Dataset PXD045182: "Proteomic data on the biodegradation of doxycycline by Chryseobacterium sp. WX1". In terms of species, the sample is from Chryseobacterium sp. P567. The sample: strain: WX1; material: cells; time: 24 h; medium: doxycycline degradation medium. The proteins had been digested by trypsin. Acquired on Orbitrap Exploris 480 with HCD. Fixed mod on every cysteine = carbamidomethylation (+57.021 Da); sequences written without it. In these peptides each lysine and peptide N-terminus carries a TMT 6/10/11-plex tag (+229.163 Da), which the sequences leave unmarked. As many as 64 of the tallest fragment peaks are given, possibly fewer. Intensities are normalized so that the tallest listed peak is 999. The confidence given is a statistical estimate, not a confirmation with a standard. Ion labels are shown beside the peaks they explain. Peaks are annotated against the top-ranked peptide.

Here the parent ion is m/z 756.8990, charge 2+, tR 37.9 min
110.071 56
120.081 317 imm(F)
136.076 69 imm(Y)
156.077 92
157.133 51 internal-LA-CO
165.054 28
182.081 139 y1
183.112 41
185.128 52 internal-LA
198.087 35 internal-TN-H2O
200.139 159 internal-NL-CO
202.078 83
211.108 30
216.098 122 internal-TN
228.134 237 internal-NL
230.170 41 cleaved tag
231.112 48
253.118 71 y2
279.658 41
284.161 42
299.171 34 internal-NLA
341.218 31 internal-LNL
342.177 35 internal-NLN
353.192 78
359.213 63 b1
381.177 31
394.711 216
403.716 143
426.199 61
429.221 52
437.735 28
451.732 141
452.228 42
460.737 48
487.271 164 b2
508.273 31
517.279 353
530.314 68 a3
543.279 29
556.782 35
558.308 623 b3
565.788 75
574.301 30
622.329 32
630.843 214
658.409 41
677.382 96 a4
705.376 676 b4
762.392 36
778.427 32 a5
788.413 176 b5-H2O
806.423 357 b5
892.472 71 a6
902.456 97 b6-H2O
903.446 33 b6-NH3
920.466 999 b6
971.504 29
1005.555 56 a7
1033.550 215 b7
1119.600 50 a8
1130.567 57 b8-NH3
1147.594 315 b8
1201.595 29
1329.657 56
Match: EQAFTNLNLAY - 99%
Modifications: only the fixed ones; Chemical formula: C66[13C]4H106N15[15N]O21; Error: +0.8 ppm; Share of listed intensity explained: 71%; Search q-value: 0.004; Precursor neutral mass: 1511.783 Da